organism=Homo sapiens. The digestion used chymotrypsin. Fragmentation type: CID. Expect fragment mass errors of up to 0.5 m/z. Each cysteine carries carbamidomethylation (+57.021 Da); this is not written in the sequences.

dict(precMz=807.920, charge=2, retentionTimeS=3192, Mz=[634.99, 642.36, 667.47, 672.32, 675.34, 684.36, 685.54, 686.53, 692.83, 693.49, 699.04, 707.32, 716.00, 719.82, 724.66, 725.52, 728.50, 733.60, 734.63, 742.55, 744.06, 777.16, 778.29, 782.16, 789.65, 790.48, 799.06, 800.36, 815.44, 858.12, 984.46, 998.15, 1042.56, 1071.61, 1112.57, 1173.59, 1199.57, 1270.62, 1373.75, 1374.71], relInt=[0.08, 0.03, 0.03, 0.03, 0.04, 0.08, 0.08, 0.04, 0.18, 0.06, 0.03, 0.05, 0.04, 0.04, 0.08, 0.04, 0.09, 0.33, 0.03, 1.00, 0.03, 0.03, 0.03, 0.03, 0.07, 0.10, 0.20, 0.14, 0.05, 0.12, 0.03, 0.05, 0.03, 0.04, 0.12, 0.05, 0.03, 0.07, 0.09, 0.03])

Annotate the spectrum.
815.44: y8
1173.59: y11
1373.75: y13
800.36: b7
984.46: b9
1112.57: b10
1199.57: b11
1270.62: b12
692.83: b13^2
667.47: b6-H2O
733.60: b14-H2O^2
742.55: b14^2 or y14-H2O^2
799.06: parent-H2O^2
1374.71: y13 iso1

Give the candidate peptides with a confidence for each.
IQSLKDDPSQSANVL, 99%

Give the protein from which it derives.
Immunoglobulin G-binding protein A (spa, P38507, Staphylococcus aureus), residues 65 to 79.

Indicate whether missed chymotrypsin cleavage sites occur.
Missed cleavages: 1; C-terminal to L4.

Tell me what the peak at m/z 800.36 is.
The peak at m/z 800.36 is b7: the first 7 residues (IQSLKDD), charge 1+.